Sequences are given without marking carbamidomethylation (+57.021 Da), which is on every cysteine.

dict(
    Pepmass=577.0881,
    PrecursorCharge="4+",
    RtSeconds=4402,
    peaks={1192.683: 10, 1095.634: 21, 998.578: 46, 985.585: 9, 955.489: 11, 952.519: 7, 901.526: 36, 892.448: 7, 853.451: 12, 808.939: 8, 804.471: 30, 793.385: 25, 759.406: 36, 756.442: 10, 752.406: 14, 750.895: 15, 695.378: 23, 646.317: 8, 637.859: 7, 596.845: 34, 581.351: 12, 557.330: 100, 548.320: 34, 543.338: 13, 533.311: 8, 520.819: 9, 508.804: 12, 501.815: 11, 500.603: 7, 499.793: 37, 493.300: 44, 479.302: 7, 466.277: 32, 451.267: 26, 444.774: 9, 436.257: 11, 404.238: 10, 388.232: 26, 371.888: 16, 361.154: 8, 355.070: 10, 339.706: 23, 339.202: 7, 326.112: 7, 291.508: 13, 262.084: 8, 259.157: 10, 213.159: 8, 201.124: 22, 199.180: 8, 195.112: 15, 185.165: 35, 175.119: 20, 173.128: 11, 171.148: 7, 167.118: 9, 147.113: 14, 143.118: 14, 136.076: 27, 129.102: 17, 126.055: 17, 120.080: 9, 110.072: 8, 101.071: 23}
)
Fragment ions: 175.119 y1 +R; 466.277 y4 +PPP; 804.471 y7 +PLQ; 901.526 y8 +P; 451.267 y8²⁺; 998.578 y9 +P; 499.793 y9²⁺; 1095.634 y10 +P; 548.320 y10²⁺; 1192.683 y11 +P; 596.845 y11²⁺; 581.351 b5; 339.706 b6²⁺ +P; 388.232 b7²⁺ +P; 259.157 b7³⁺; 291.508 b8³⁺ +P; 985.585 b9 +L; 493.300 b9²⁺; 557.330 b10²⁺ +Q; 371.888 b10³⁺; 404.238 b11³⁺ +P; 167.118 internal-PP-CO; 195.112 internal-PP; 339.202 internal-PLQ; 436.257 internal-PPLQ; 533.311 internal-PPPLQ; 101.071 imm Q
Putative peptide: RKPQAPPPLQPPPPPLQPPPR
Certainty: firm
Modifications: none
Monoisotopic mass: 2304.3219 Da
Error: +0.6 ppm
Share of listed intensity explained: 58%
Bonds covered: 12 of 20
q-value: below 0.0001
Protein: Junctional sarcoplasmic reticulum protein 1 (Jsrp1, Q3MI48)
Residues: 95-115
Organism: Mus musculus
Neutral mass: 2304.323 Da
Residues the ladder does not order: R1-A5, P15-Q17

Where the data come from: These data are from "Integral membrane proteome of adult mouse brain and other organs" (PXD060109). Taxon: Mus musculus. Experimental condition: genotype: wild type; material: skeletal muscle; extract: integral membrane fraction (carbonate-extracted); time: adult. The digesting enzyme was trypsin.